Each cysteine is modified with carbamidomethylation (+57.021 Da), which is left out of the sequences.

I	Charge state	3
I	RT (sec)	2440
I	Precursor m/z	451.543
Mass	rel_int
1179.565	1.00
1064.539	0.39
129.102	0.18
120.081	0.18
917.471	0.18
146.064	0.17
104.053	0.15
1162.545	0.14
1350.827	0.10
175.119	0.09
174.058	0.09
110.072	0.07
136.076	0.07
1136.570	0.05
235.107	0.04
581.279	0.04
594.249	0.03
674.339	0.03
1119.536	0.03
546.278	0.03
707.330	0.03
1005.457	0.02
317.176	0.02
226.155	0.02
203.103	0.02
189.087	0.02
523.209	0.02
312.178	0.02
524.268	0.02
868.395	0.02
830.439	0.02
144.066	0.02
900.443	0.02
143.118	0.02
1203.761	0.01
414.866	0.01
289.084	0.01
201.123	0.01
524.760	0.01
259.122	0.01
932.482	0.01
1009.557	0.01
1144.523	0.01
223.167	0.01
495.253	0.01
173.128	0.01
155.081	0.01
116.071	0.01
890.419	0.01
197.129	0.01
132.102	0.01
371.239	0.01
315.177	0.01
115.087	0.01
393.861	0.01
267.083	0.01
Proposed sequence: [Acetyl]-MDFSRQSFHR
How sure: 0.99
Alternatives: none
Chemical formula: C58H85N19O17S | Calculated mass: 1351.6092 Da | Matched intensity: 74% | Bonds covered: 8 of 9 | From protein: Keratin, type I cytoskeletal 20 (Krt20, Q9D312) | Residues: 1-10
Fragment annotation:
m/z 104.053: imm. M
m/z 110.072: imm. H
m/z 120.081: imm. F
m/z 146.064: a1
m/z 174.058: b1
m/z 175.119: y1
m/z 235.107: internal-FS
m/z 289.084: b2
m/z 312.178: y2
m/z 393.861: y9^3+
m/z 546.278: y4
m/z 581.279: y9-H2O^2+
m/z 674.339: y5
m/z 830.439: y6
m/z 900.443: y7-NH3
m/z 917.471: y7
m/z 1064.539: y8
m/z 1162.545: y9-NH3
m/z 1179.565: y9

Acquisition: Derived from Mus musculus. Experimental condition: extract: 80% acetonitrile supernatant, HLB solid phase extraction, reduced and alkylated peptides. Peptides analyzed as is, no protease digest. Analysis was carried out on Q Exactive.